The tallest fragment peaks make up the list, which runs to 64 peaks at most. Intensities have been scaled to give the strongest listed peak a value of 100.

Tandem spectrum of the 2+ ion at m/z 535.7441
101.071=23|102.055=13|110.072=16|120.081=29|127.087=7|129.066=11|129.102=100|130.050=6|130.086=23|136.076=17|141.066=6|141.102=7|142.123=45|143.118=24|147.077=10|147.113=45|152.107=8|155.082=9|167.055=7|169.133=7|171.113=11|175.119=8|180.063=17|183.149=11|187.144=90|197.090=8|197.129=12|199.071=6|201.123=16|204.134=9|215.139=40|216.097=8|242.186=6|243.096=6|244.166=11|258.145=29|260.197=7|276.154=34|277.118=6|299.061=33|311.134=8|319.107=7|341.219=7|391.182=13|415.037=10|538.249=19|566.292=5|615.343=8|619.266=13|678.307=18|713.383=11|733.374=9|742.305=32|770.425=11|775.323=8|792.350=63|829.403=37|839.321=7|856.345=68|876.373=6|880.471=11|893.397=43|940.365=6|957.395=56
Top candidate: ITNGM(+15.99)FDEK - almost certain, 99%
Formula: C45H71N11O17S; Mass error: -1.3 ppm; Intensity explained: 60%; Protein: Creatine kinase S-type, mitochondrial isoform X2 (ckmt2b, A0AC58JL81); Taxon: Danio rerio
Marked peaks: y1 +K (147.113) | y2 +E (276.154) | y3 +D (391.182) | y4 +F (538.249) | y6 +GM(+15.99) (742.305) | y7 +N (856.345) | y8 +T (957.395) | b2 +IT (215.139) | y1-18 (129.102) | y1-17 (130.086) | y2-18 (258.145) | y6-64 (678.307) | y7-64 (792.350) | y7-17 (839.321) | y8-64 (893.397) | y8-17 (940.365) | b2-18 (197.129) | a2 (187.144) | TN internal (216.097) | NGM(+15.99) internal (319.107) | imm(E) (102.055) | imm(F) (120.081)

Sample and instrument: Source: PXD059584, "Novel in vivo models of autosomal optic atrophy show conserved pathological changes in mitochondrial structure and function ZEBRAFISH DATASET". Derived from Danio rerio. Sample conditions: material: larval heads. Digestion enzyme: trypsin. Mass spectrometer: Q Exactive. Fragments with a clear isotope pattern were recalculated as singly charged ions.